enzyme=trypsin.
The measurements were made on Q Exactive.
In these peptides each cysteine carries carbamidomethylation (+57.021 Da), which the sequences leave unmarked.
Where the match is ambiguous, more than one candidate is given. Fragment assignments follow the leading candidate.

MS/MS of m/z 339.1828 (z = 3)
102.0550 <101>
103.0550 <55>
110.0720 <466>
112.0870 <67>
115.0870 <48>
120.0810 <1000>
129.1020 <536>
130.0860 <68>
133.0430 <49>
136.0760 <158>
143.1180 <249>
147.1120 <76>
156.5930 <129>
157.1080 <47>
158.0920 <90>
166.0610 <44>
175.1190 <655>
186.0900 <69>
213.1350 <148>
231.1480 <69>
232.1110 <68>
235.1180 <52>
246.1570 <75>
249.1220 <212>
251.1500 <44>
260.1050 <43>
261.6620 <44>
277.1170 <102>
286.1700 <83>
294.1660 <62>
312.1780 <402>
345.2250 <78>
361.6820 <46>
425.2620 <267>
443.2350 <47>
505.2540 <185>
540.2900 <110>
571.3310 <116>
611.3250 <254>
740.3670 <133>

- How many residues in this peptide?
  A total of 8 residues.

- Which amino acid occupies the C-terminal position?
  R, that is, arginine.

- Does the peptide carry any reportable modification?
  No reportable modification.

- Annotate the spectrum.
  imm(F): 120.0810
y1: 175.1190
imm(H): 110.0720
y2: 312.1780
y3: 425.2620
y5: 611.3250
internal FE-CO: 249.1220
y3++: 213.1350
y6: 740.3670
y2++: 156.5930
y4: 540.2900
internal FE: 277.1170
imm(E): 102.0550
y1-NH3: 158.0920
imm(R-NH3): 112.0870
y2-H2O: 294.1660
y1-H2O: 157.1080
y6-H2O++: 361.6820
internal LH: 251.1500

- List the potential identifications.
  KFEADLHR (0.99)

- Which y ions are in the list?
  y1, y2, y3, y4, y5 and y6.

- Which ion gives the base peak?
  At m/z 120.0810: imm(F), corresponding to the immonium ion of phenylalanine.

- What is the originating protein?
  Calcofluor white hypersensitive protein (NCU04605, Q1K6B5), residues 35 to 42.

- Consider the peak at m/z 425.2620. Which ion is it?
  m/z: 425.2620 | Ion: y3 | Description: the last 3 residues (LHR), charge 1+